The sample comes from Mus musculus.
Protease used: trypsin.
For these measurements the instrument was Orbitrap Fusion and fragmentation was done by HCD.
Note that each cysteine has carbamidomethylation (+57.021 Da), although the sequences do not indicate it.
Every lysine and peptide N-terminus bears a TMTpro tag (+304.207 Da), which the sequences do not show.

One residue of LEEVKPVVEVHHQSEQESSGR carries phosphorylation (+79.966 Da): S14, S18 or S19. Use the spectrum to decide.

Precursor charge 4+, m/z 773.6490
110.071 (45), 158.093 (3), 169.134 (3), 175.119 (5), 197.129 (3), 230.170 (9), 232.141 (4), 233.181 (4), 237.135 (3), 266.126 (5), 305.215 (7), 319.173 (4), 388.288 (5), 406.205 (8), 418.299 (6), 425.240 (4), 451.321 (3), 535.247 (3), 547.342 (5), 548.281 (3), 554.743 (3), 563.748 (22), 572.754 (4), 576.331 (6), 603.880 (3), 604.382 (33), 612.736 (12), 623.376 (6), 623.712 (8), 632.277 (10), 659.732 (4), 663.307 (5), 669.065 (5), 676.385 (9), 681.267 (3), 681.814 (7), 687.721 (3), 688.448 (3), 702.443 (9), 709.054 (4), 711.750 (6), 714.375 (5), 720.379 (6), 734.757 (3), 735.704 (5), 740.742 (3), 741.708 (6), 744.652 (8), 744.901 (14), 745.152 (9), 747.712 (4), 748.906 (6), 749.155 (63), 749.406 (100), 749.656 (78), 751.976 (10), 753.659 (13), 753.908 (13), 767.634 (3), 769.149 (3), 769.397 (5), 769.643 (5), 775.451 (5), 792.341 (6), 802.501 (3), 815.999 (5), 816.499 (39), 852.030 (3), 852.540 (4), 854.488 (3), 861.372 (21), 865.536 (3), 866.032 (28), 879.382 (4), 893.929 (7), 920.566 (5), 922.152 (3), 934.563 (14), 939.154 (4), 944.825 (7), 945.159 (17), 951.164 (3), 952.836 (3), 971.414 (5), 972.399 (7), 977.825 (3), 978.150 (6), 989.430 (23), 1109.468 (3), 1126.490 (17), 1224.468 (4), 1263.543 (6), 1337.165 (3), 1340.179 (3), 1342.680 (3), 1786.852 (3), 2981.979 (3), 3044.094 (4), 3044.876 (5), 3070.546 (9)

Modified at S14: LEEVKPVVEVHHQS(ph)EQESSGR. The modification must be on S14, not on S18, to fit y4 at 406.205, y5 at 535.247 and y6 at 663.307. On the basis of y3 at 319.173, y4 at 406.205 and y6 at 663.307, the site that fits is S14, not S19.

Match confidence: 99%
Identified fragments: 175.119 -> y1, 232.141 -> y2, 319.173 -> y3, 406.205 -> y4, 535.247 -> y5, 663.307 -> y6, 1224.468 -> y10, 612.736 -> y10^2, 681.267 -> y11^2, 418.299 -> b1, 547.342 -> b2, 676.385 -> b3, 775.451 -> b4, 604.382 -> b5^2, 702.443 -> b7^2, 751.976 -> b8^2, 816.499 -> b9^2, 866.032 -> b10^2, 934.563 -> b11^2, 623.376 -> b11^3, 669.065 -> b12^3, 711.750 -> b13^3, 158.093 -> y1-NH3, 861.372 -> y8-H3PO4, 989.430 -> y9-H3PO4, 1126.490 -> y10-H3PO4, 563.748 -> y10-H3PO4^2, 1263.543 -> y11-H3PO4, 632.277 -> y11-H3PO4^2, 681.814 -> y12-H3PO4^2, 1786.852 -> y16-H3PO4, 893.929 -> y16-H3PO4^2, 749.155 -> prec-H3PO4^4, 769.149 -> prec-H2O^4, 769.397 -> prec-NH3^4, 169.134 -> int. PV-CO, 197.129 -> int. PV, 237.135 -> int. VH, 266.126 -> int. HQ, 425.240 -> int. PVVE, 110.071 -> H immonium, 305.215 -> cleaved tag, 623.712 -> b11^3 M+1, 749.406 -> prec-H3PO4^4 M+1, 749.656 -> prec-H3PO4^4 M+2, 769.643 -> prec-NH3^4 M+1